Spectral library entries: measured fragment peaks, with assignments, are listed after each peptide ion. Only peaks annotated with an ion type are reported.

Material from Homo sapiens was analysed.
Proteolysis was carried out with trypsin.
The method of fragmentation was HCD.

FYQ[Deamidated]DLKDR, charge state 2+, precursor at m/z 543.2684
120.081 ... 33 imm F
136.076 ... 33 imm Y
175.119 ... 22 y1
265.119 ... 3 int. YQ[Deamidated]-CO
283.145 ... 100 a2
290.146 ... 9 y2
293.113 ... 3 int. YQ[Deamidated]
311.140 ... 30 b2
379.197 ... 6 y6-H2O²⁺
388.201 ... 5 y6²⁺
408.141 ... 3 int. YQ[Deamidated]D
418.242 ... 13 y3
440.181 ... 3 b3
469.734 ... 12 y7²⁺
531.326 ... 26 y4
534.264 ... 3 prec-H2O²⁺
555.207 ... 5 b4
629.332 ... 2 y5-NH3
646.354 ... 35 y5
668.297 ... 1 b5
757.386 ... 10 y6-H2O
775.397 ... 79 y6
911.421 ... 5 b7
921.437 ... 2 y7-NH3
938.459 ... 12 y7
Certainty: 99%

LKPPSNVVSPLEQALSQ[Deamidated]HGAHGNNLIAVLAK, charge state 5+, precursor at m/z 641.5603
183.149 ... 20 int. PL-CO
185.092 ... 15 int. PS
201.123 ... 14 y2-NH3
211.144 ... 15 int. PL
227.175 ... 12 int. LI
242.186 ... 12 b2
495.259 ... 23 int. PPSNV
501.340 ... 13 y5
593.317 ... 13 y29⁵⁺
594.326 ... 20 int. PPSNVV
614.423 ... 14 y6
637.372 ... 24 b6
707.895 ... 11 y14²⁺
729.062 ... 12 y21³⁺
731.381 ... 20 b21³⁺
736.437 ... 48 b7
761.413 ... 100 y22³⁺
772.420 ... 22 y15²⁺
790.424 ... 84 y23³⁺
815.938 ... 25 y16²⁺
823.445 ... 14 y24³⁺
872.479 ... 26 y17²⁺
907.998 ... 29 y18²⁺
963.516 ... 20 y19-NH3²⁺
972.026 ... 20 y19²⁺
1036.548 ... 32 y20²⁺
1093.098 ... 15 y21²⁺
Certainty: 85%
Next best: LKPPSNVVSPLEQALSQHGAHGN[Deamidated]NLIAVLAK (5%); LKPPSNVVSPLEQALSQHGAHGNN[Deamidated]LIAVLAK (5%)